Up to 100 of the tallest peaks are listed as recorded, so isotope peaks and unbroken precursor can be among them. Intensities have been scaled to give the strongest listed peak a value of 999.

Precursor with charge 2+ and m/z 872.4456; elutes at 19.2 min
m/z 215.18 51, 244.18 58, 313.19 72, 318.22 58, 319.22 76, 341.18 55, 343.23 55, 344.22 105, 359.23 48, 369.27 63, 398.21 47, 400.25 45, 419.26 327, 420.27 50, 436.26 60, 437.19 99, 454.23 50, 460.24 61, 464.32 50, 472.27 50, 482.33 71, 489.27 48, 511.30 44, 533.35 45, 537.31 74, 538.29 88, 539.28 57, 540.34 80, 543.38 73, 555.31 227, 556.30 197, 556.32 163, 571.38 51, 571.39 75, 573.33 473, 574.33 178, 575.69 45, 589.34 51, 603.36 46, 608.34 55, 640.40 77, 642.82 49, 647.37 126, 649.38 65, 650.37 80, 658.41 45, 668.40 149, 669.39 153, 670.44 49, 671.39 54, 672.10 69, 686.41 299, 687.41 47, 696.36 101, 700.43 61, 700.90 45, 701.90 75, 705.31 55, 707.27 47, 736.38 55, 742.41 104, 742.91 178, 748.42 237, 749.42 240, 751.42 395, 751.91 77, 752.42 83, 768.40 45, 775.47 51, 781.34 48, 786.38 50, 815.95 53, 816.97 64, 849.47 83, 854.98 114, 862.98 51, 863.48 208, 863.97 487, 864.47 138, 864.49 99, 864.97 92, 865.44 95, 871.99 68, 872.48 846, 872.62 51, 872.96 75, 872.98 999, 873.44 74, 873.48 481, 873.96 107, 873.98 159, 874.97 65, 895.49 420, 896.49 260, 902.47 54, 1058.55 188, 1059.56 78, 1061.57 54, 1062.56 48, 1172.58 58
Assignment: IETQTLYFTDLTNGK - 99%
Mods: none | Theoretical neutral mass: 1742.8727 Da | Error: +2.3 ppm | Explained intensity: 36% | Backbone bonds with an ion: 11 of 14 | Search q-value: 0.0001 | Species: Saccharomyces cerevisiae
Ion assignments: b5 = 573.33 | y8 = 895.49 | y13²⁺ = 751.42 | y4 = 419.26 | b6 = 686.41 | y8+i = 896.49 | y7 = 748.42 | b5-H2O = 555.31 | parent-H2O²⁺ = 863.48 | y9 = 1058.55 | b5+i = 574.33 | b6-NH3 = 669.39 | b6-H2O = 668.40 | y6 = 647.37 | b3 = 344.22 | b7 = 849.47 | y9+i = 1059.56 | y3 = 318.22 | y14²⁺ = 815.95 | a2 = 215.18 | y4+i = 420.27 | b4-H2O = 454.23 | b4 = 472.27 | b6-NH3+i = 670.44 | b6+i = 687.41 | a6 = 658.41 | y12²⁺ = 700.90

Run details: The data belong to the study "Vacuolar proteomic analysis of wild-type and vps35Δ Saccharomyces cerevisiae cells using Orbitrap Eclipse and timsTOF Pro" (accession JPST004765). The sample was sourced from Saccharomyces cerevisiae. Experimental condition: strain: BY4741; material: isolated vacuoles; genotype: vps35 deletion; time: stationary phase. The digesting enzyme was trypsin. Fragments were measured at unit resolution, so match them within 0.5 m/z.